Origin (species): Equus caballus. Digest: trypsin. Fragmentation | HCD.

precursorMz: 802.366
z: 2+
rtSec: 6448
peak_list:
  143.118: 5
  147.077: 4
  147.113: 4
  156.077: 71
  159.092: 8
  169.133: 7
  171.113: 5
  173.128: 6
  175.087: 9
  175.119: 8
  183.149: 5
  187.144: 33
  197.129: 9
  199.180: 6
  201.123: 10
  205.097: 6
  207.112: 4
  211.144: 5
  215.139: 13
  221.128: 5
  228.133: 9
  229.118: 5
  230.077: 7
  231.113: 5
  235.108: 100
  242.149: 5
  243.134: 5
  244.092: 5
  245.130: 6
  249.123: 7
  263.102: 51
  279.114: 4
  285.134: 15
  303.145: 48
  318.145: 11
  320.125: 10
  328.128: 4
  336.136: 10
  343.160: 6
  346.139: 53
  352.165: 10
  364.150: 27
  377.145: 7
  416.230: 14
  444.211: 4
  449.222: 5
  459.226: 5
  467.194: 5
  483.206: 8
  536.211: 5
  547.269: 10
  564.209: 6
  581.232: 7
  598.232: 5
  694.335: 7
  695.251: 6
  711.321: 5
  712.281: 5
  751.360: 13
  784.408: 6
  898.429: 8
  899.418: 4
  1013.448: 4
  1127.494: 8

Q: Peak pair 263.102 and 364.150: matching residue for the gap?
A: The two peaks differ by 101.048; this matches threonine (T), residue mass 101.048.

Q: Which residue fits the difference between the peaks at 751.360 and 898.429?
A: The match is phenylalanine (F): gap 147.069, residue mass 147.068.

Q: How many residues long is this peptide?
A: A total of 13 residues.

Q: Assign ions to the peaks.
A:
156.077 → y(1) +H
303.145 → y(2) +F
416.230 → y(3) +I
547.269 → y(4) +M
694.335 → y(5) +F
751.360 → y(6) +G
898.429 → y(7) +F
1013.448 → y(8) +D
1127.494 → y(9) +N
263.102 → b(2) +DF
364.150 → b(3) +T
285.134 → y(2)-H2O
346.139 → b(3)-H2O
459.226 → b(4)-H2O
235.108 → a(2)
187.144 → TL-CO internal
197.129 → TL-H2O internal
205.097 → FG internal
215.139 → TL internal
221.128 → FT-CO internal
228.133 → LN internal
230.077 → ND internal
231.113 → FT-H2O internal
245.130 → MI internal
249.123 → FT internal
279.114 → FM internal
320.125 → DFG internal
336.136 → GFM internal
343.160 → LND internal
352.165 → FGF internal
377.145 → NDF internal
444.211 → TLND internal
449.222 → GFMI internal
467.194 → DFGF internal
483.206 → FGFM internal

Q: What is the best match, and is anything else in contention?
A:
1. DFTLNDFGFMIFH (0.99)

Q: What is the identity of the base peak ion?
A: m/z 235.108 is assigned as a(2), that is, the first 2 residues (DF), charge 1+, minus CO.